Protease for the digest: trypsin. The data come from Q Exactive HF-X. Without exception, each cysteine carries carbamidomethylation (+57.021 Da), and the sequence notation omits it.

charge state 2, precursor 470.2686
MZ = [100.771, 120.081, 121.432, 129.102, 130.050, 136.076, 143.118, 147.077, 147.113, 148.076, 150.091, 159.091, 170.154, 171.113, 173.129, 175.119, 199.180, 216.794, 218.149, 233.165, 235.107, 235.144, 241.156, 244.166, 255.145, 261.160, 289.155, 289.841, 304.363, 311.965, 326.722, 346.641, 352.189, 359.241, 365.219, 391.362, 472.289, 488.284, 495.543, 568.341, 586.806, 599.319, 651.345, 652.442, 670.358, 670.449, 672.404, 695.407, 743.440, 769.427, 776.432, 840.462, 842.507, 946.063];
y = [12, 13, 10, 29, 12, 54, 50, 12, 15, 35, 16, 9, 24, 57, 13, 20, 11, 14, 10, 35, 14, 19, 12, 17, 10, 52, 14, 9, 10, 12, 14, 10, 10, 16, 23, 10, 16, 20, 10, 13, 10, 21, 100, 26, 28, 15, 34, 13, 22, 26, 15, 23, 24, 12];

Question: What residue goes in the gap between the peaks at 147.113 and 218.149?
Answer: The observed gap, 71.036, agrees with the residue mass of alanine (A), 71.037.

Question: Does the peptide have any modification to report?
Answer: No, nothing to report.

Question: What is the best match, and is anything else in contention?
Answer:
- VAVASFFAK 0.99

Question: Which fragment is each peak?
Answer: imm F 120.08, y(1)-H2O+ 129.10, a(2)+ 143.12, y(1)+ 147.11, b(2)+ 171.11, y(2)+ 218.15, y(3)+ 365.22, y(5)+ 599.32, y(6)+ 670.36, y(7)+ 769.43, y(8)+ 840.46

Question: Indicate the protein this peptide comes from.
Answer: Broad-specificity linear acyl-CoA dehydrogenase FadE5 (fadE5, O53666, Mycobacterium tuberculosis), residues 575 to 583.